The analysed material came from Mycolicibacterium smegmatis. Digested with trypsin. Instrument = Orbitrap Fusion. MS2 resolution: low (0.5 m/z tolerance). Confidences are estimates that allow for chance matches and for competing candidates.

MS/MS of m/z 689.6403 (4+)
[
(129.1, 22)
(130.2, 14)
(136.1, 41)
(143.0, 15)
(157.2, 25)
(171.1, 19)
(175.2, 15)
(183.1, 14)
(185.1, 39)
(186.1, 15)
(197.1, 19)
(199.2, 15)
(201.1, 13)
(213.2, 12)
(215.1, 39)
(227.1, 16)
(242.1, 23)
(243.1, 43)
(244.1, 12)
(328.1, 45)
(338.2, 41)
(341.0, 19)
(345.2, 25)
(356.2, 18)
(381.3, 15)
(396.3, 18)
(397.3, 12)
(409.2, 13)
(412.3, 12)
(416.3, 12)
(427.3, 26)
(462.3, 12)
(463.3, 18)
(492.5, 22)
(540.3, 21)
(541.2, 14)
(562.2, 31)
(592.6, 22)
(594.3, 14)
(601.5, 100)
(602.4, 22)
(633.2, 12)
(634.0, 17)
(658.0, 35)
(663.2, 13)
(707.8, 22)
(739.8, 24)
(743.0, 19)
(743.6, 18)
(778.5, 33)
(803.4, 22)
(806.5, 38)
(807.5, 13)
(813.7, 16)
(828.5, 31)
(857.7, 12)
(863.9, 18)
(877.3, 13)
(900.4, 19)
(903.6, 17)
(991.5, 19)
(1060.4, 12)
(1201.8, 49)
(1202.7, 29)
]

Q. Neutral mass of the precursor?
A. 2754.532 Da, where the mass equals 4 times (m/z − 1.00728).

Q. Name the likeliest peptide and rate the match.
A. ELLAIPDDYAVAAVLPLGKPVHQPTK (0.99)

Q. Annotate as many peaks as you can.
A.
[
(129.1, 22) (y1-H2O)
(130.2, 14) (unknown)
(136.1, 41) (Y immonium)
(143.0, 15) (unknown)
(157.2, 25) (unknown)
(171.1, 19) (unknown)
(175.2, 15) (unknown)
(183.1, 14) (unknown)
(185.1, 39) (unknown)
(186.1, 15) (unknown)
(197.1, 19) (unknown)
(199.2, 15) (unknown)
(201.1, 13) (unknown)
(213.2, 12) (unknown)
(215.1, 39) (a2)
(227.1, 16) (unknown)
(242.1, 23) (unknown)
(243.1, 43) (b2)
(244.1, 12) (unknown)
(328.1, 45) (a3)
(338.2, 41) (b3-H2O)
(341.0, 19) (unknown)
(345.2, 25) (y3)
(356.2, 18) (b3)
(381.3, 15) (unknown)
(396.3, 18) (unknown)
(397.3, 12) (unknown)
(409.2, 13) (unknown)
(412.3, 12) (unknown)
(416.3, 12) (unknown)
(427.3, 26) (b4)
(462.3, 12) (unknown)
(463.3, 18) (unknown)
(492.5, 22) (unknown)
(540.3, 21) (b5)
(541.2, 14) (unknown)
(562.2, 31) (unknown)
(592.6, 22) (unknown)
(594.3, 14) (unknown)
(601.5, 100) (y11++)
(602.4, 22) (unknown)
(633.2, 12) (unknown)
(634.0, 17) (unknown)
(658.0, 35) (y12++)
(663.2, 13) (unknown)
(707.8, 22) (y13++)
(739.8, 24) (y21+++)
(743.0, 19) (y14++)
(743.6, 18) (unknown)
(778.5, 33) (y15++)
(803.4, 22) (unknown)
(806.5, 38) (y7)
(807.5, 13) (y7 isotope)
(813.7, 16) (unknown)
(828.5, 31) (unknown)
(857.7, 12) (unknown)
(863.9, 18) (y17++)
(877.3, 13) (unknown)
(900.4, 19) (unknown)
(903.6, 17) (unknown)
(991.5, 19) (y9)
(1060.4, 12) (y20++)
(1201.8, 49) (y11)
(1202.7, 29) (y11 isotope)
]

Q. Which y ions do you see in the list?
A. y3, y7, y9, y11, y12, y13, y14, y15, y17, y20 and y21.

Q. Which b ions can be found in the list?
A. b2, b3, b4 and b5.